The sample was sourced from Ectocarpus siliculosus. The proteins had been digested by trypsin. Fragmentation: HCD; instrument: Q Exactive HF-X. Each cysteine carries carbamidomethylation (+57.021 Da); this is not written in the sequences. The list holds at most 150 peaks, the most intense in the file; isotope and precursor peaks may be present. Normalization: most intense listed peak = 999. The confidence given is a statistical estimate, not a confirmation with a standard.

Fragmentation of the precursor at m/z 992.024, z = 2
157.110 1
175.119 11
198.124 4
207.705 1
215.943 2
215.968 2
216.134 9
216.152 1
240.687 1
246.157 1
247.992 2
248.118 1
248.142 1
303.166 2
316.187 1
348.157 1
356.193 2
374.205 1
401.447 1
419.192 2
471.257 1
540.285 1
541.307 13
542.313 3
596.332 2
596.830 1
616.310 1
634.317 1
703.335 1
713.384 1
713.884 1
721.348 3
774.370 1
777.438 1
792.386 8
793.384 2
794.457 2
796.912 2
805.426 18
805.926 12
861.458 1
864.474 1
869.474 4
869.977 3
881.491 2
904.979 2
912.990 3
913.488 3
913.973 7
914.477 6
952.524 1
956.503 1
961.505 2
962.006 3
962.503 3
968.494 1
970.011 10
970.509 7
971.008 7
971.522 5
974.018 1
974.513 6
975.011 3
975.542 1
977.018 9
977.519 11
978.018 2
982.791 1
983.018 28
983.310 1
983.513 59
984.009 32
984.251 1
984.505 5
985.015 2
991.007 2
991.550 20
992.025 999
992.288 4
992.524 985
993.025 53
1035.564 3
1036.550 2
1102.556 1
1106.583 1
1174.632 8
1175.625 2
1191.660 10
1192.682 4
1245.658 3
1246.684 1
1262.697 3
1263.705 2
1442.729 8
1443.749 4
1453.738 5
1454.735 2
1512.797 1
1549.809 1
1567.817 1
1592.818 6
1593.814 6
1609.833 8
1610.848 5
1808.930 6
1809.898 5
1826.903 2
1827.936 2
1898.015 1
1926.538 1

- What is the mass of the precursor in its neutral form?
  1982.033 Da, obtained as 2 × (m/z − 1.00728).

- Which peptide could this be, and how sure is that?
  ASSKPSYAPAAASPRPPTAR [99%]

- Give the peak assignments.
  y1-H2O at 157.110, y1 at 175.119, int(SK-H2O) at 198.124, int(SK) at 216.134, y2 at 246.157, int(SSK) at 303.166, int(PSY) at 348.157, b4-H2O at 356.193, b4 at 374.205, int(PSYA) at 419.192, b5 at 471.257, b6-H2O at 540.285, y5 at 541.307, y5 isotope at 542.313, y12++ at 596.332, y12++ isotope at 596.830, b7-H2O at 703.335, y14++ at 713.384, y14++ isotope at 713.884, b7 at 721.348, b8-H2O at 774.370, y7-NH3 at 777.438, b8 at 792.386, b8 isotope at 793.384, y7 at 794.457, y16-NH3++ at 796.912, y16++ at 805.426, y16++ isotope at 805.926, y8-NH3 at 864.474, y17++ at 869.474, y17++ isotope at 869.977, y8 at 881.491, b19++ at 904.979, y18++ at 912.990, y18++ isotope at 913.488, y9 at 952.524, y19++ at 956.503, precursor-H2O++ at 983.018, precursor-NH3++ at 983.513, precursor-NH3++ isotope at 984.009, precursor-NH3++ 2nd isotope at 984.505, precursor-NH3++ 3rd isotope at 985.015, precursor++ at 992.025, precursor++ isotope at 992.524, precursor++ 2nd isotope at 993.025, b12 at 1102.556, y12-NH3 at 1174.632, y12 at 1191.660, y13-NH3 at 1245.658, y13 at 1262.697, y13 isotope at 1263.705, b15 at 1442.729, y15 at 1512.797, y16-NH3 at 1592.818, y16-NH3 isotope at 1593.814, y16 at 1609.833, y16 isotope at 1610.848, b19 at 1808.930

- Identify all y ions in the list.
  y1, y2, y5, y7, y8, y9, y12, y13, y14, y15, y16, y17, y18 and y19.

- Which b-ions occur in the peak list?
  b4, b5, b7, b8, b12, b15 and b19.